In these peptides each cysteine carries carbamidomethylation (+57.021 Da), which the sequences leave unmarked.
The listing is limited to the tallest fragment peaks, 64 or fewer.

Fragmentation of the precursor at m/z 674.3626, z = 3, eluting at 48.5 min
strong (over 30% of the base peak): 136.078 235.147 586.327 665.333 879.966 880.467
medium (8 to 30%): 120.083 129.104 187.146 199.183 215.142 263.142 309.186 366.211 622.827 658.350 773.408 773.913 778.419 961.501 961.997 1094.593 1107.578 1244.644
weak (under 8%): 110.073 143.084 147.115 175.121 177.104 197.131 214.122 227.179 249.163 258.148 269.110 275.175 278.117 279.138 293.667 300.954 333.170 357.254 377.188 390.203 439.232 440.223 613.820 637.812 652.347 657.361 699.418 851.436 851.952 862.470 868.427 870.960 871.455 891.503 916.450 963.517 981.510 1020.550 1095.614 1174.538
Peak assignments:
175.121: y1
665.333: y5
333.170: y5++
778.419: y6
891.503: y7
1020.550: y8
1107.578: y9
1244.644: y10
622.827: y10++
773.408: y13++
879.966: y16++
961.501: y17++
263.142: b2
377.188: b4
613.820: y10-H2O++
870.960: y16-H2O++
871.455: y16-NH3++
235.147: a2
187.146: int. TI-CO
197.131: int. TI-H2O
199.183: int. LI-CO
214.122: int. GGV
215.142: int. TI
227.179: int. LI
278.117: int. YGG
439.232: int. STIH
110.073: imm. H
136.078: imm. Y
773.913: y13++ isotope
880.467: y16++ isotope
961.997: y17++ isotope
Possible peptides:
* VYGGVSTIHSELIPYTER	0.90
Modifications: none
Molecular formula: C91H141N23O29
Error: +19.5 ppm
Protein: DeoR/GlpR family DNA-binding transcription regulator (RAK27_07135, A0AAW9JP69)
Species: Carnobacterium maltaromaticum
Precursor neutral mass: 2020.066 Da
Residues whose order the peaks leave open: S6-I8, P14-E17

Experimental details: Experimental condition: material: bacterial cells; medium: meat simulation medium; time: exponential growth phase. Cleaved with trypsin. The spectra come from Q Exactive HF-X, and fragmentation was by HCD.